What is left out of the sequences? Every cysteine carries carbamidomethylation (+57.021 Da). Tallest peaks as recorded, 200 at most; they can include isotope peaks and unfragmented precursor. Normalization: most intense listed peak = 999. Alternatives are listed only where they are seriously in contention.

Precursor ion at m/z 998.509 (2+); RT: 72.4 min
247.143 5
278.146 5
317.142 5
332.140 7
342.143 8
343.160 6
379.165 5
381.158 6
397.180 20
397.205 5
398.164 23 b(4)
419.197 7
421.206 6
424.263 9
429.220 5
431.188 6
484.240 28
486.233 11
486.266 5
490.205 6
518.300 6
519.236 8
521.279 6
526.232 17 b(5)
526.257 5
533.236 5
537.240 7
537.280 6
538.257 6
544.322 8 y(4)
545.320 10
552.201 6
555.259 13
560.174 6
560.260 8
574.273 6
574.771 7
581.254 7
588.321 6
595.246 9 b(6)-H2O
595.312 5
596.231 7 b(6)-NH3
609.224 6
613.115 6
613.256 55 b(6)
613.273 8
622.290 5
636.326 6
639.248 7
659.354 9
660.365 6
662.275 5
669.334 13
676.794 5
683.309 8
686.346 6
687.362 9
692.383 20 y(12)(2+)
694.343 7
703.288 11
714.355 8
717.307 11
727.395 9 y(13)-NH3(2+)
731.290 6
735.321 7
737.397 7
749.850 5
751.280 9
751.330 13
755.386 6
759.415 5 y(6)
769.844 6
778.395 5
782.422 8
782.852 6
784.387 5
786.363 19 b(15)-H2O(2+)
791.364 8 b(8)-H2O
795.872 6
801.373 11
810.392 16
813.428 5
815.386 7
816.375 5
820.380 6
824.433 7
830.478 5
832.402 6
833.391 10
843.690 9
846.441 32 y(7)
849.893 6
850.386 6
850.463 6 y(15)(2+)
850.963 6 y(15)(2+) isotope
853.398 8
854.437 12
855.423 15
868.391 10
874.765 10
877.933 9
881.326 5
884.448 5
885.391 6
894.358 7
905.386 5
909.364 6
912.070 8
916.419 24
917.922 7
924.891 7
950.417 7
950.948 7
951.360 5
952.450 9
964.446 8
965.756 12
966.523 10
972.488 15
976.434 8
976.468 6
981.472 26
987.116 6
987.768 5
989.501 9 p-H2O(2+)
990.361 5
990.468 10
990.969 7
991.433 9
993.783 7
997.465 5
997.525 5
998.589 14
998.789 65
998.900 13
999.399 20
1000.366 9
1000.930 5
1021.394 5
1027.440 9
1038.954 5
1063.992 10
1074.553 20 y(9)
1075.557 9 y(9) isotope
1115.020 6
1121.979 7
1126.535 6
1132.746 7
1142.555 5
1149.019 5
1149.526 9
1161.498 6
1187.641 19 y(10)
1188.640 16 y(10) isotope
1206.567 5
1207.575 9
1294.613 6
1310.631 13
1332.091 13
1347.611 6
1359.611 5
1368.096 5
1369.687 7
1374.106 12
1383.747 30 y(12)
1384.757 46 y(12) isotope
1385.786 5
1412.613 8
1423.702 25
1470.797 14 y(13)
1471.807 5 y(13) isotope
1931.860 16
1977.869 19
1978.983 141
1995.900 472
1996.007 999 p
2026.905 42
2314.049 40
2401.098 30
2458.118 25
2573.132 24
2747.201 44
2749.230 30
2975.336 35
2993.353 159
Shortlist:
  (pyro)-QANTQSPVLDISSQHFLK, probability 90%
Mods: cyclisation to pyroglutamate on the N-terminus; Molecular formula: C88H138N24O29; Calculated monoisotopic mass: 1995.0062 Da; Matched intensity: 37%; Cleavages seen: 9 of 17; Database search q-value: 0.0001; Neutral mass: 1995.003 Da; Order not fixed by the main ion series: Q1-N3, P7-V8, D10-I11, S13-Q14, H15-K18
Further peaks fit a co-eluting peptide: ELTTEIDNNIEQISSYK, 2+, precursor 998.99. Ions: y(3) 397.205, y(4) 484.240, b(5) 574.273, b(8) 916.419, y(12) 1423.702

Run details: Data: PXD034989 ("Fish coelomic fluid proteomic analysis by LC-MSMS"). The protease here was trypsin. MS/MS acquired on timsTOF Pro.